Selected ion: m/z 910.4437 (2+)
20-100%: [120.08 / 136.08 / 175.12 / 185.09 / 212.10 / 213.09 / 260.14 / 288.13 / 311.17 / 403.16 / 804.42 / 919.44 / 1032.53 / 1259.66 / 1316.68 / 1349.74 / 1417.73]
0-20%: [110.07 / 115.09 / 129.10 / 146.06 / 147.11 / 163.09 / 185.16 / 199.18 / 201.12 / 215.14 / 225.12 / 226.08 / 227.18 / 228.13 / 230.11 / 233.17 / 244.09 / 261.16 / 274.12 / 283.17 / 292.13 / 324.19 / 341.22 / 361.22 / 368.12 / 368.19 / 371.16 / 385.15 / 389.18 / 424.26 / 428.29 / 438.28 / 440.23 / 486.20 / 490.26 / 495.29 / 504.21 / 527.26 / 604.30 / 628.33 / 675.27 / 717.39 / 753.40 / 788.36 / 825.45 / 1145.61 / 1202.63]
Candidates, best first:
1) DPW[+3.9949]TGGGILDSLNESVR | 90%
Elemental formula: C77H122N22O29 | Explained intensity: 67% | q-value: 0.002 | Order taken from the database: D1-P2, S15-V16
Marked peaks:
- 1316.68: y(13)
- 804.42: y(7)
- 1417.73: y(14)
- 1032.53: y(9)
- 185.09: a(2)
- 288.13: internal-PW[+3.9949]
- 403.16: b(3)
- 919.44: y(8)
- 175.12: y(1)
- 1259.66: y(12)
- 213.09: b(2)
- 260.14: internal-PW[+3.9949]-CO
- 1145.61: y(10)
- 199.18: internal-IL-CO
- 1202.63: y(11)
- 361.22: y(3)
- 604.30: y(5)
- 227.18: internal-IL
- 341.22: internal-GGIL
- 675.27: b(7)
- 201.12: internal-SL
- 385.15: b(3)-H2O
- 244.09: internal-NE
- 486.20: b(4)-H2O
- 274.12: internal-W[+3.9949]T-H2O
- 504.21: b(4)
- 717.39: y(6)
- 788.36: b(8)
- 490.26: y(4)
- 228.13: internal-LN
- 292.13: internal-W[+3.9949]T
- 226.08: internal-NE-H2O
- 389.18: internal-PW[+3.9949]T

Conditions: Organisms in this study: Spodoptera frugiperda and Trichoplusia ni. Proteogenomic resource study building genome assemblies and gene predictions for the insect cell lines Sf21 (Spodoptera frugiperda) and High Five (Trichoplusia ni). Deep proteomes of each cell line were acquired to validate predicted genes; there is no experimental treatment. Experimental condition: strain: Sf21; material: cells; extract: tryptic peptides, high pH reversed-phase prefractionated; method: MaxQuant Andromeda peak list, HCD FTMS. Proteins were digested with trypsin. Fragment m/z values are singly charged equivalents where a charge could be assigned, and as recorded otherwise.